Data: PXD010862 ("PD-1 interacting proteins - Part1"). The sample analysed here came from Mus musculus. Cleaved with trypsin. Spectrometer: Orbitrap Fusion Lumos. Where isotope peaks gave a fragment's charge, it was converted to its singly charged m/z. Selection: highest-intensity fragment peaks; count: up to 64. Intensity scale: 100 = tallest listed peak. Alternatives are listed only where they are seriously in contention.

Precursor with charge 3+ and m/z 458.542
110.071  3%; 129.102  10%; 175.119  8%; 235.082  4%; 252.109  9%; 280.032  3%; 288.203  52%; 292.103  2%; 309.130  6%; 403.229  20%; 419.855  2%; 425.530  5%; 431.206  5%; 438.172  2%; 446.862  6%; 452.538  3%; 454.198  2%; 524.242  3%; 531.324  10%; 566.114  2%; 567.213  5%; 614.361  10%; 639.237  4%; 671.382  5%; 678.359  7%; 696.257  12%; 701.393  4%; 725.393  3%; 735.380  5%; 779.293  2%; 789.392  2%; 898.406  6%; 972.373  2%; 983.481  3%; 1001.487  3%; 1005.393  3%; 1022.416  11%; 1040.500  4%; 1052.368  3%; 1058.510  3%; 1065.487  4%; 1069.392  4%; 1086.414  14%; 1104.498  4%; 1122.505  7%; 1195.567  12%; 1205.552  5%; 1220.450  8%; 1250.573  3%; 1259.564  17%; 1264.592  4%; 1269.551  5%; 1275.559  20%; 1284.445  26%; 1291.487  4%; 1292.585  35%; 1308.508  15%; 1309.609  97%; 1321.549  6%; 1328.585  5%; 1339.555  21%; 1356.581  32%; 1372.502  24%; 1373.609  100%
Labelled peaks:
y1 +R 175.119
y2 +L 288.203
y3 +D 403.229
y4 +K 531.324
y5 +M[+15.9949] 678.359
y8 +EEE 1065.487
b2 +[+57.0215]-NH 309.130
b3 +E 438.172
b4 +E 567.213
b5 +E 696.257
b8 +M[+15.9949]KD 1086.414
y5-CH4SO 614.361
y6-H2O 789.392
y8-CH4SO 1001.487
y8-H2O(2+) 524.242
b2-NH3 292.103
b6-CH4SO 779.293
b8-CH4SO 1022.416
b8-NH3 1069.392
precursor-H2O(3+) 452.538
precursor 1373.609
immonium H 110.071
Rank 1: [+57.0215]-NHEEEM[+15.9949]KDLR
Est. probability: 55%
Runners-up: NHE[+57.0215]EEM[+15.9949]KDLR (confidence 15%); NH[+57.0215]EEEM[+15.9949]KDLR (confidence 5%)
Precursor neutral mass: 1372.604 Da